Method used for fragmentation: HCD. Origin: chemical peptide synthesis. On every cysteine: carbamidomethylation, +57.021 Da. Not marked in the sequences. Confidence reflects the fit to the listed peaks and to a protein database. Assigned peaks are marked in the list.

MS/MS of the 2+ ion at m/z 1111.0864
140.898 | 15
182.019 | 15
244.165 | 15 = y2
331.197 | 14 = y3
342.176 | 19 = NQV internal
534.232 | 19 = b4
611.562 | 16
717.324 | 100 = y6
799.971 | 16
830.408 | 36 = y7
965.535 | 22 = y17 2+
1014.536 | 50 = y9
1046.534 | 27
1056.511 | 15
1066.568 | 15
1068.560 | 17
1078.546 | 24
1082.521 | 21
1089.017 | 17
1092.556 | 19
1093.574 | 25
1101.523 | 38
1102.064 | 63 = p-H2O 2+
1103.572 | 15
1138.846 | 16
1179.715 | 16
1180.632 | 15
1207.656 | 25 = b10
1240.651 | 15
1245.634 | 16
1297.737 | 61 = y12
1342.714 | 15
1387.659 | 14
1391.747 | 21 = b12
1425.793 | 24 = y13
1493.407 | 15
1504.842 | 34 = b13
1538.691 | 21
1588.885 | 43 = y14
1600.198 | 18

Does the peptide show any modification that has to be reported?
No reportable modification.

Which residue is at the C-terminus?
That is lysine (K).

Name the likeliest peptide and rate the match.
YQNQVYKGLIALLPCESPK (high)